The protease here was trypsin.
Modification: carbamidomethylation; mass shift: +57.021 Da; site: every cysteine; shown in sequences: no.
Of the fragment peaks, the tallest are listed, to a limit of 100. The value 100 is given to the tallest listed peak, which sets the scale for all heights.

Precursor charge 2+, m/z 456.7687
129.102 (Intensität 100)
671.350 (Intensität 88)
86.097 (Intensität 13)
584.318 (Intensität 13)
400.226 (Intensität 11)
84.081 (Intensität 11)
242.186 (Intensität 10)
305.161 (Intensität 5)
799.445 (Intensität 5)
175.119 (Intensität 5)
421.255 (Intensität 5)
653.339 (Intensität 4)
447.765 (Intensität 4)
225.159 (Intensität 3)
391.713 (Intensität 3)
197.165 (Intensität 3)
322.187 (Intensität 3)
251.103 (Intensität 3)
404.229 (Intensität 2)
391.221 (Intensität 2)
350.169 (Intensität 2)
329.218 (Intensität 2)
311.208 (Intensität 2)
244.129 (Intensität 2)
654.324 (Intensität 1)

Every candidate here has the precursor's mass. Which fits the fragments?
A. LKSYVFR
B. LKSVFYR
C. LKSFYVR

Candidate A. How many b and y ions does each candidate match? 9 for A, 7 for B and 7 for C.

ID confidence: 99%
Labelled peaks:
84.081  imm(K-17)
86.097  imm(L/I)
175.119  y1
225.159  b2-17
242.186  b2
251.103  int(SY)
305.161  y2-17
311.208  b3-18
322.187  y2
329.218  b3
350.169  int(SYV)
391.221  y6-18^2
391.713  y6-17^2
400.226  y6^2
404.229  y3-17
421.255  y3
447.765  parent-18^2
584.318  y4
653.339  y5-18
654.324  y5-17
671.350  y5
799.445  y6